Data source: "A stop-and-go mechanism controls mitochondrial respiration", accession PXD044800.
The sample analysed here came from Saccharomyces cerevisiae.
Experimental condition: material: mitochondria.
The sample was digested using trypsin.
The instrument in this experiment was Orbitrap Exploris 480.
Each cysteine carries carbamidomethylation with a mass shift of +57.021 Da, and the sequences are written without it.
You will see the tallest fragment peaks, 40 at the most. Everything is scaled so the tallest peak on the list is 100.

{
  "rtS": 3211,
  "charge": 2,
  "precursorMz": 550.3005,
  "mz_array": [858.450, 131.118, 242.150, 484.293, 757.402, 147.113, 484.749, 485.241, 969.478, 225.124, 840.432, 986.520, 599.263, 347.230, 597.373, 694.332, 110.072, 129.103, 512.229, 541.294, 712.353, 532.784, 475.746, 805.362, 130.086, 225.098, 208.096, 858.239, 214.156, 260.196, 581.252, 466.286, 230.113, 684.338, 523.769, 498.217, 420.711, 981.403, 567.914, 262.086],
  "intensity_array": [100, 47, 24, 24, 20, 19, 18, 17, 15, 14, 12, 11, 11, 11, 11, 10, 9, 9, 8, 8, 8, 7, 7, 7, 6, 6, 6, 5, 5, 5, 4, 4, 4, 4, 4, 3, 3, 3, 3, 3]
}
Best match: LQTCIHSLK (confidence 0.99)
Modified residues: only the fixed ones; Molecular formula: C47H82N14O14S; Calculated mass: 1098.5856 Da; Error: +0.8 ppm; Explained intensity: 75%; Bond coverage: 8 of 8; Taxon: Saccharomyces cerevisiae; Residues the ladder does not order: none
Marked peaks:
  858.450 y7
  242.150 b2
  484.293 y4
  757.402 y6
  147.113 y1
  484.749 y8-H2O²⁺
  485.241 y8-NH3²⁺
  969.478 y8-NH3
  225.124 b2-NH3
  840.432 y7-H2O
  986.520 y8
  347.230 y3
  597.373 y5
  110.072 imm H
  129.103 y1-H2O
  512.229 int. TCIH
  541.294 precursor-H2O²⁺
  130.086 y1-NH3
  225.098 int. HS
  214.156 a2
  260.196 y2
  466.286 y4-H2O
  230.113 int. QT
  498.217 int. CIHS
  420.711 b7²⁺
  262.086 int. TC